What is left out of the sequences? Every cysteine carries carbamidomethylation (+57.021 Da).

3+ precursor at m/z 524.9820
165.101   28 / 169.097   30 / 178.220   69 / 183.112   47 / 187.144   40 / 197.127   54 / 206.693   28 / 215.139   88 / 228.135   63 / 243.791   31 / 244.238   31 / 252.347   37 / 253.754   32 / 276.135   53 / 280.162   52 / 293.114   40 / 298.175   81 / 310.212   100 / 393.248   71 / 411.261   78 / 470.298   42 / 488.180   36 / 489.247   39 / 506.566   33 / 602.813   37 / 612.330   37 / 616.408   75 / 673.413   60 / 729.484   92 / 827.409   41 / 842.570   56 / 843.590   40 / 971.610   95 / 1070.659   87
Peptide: LNFQVELLLDKLK, 90%
Molecular formula: C74H125N17O20; Precursor mass error: -2.9 ppm; Explained intensity: 29%; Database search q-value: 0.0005; Organism: Homo sapiens; Neutral mass: 1571.924 Da
Labelled peaks:
y5	616.408
y6	729.484
y7	842.570
y8	971.610
y11++	673.413
b2	228.135
internal-LLDK	470.298
internal-NFQV	489.247

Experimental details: The sample analysed here came from Homo sapiens. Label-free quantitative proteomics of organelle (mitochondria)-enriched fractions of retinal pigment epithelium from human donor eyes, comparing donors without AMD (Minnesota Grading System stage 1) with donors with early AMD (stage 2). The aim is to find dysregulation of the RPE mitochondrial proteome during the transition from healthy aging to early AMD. Experimental condition: material: retinal pigment epithelium, organelle-enriched fraction; clinical group: early AMD (Minnesota Grading System stage 2). The proteins had been digested by trypsin. Analysis was carried out on Orbitrap Fusion Lumos.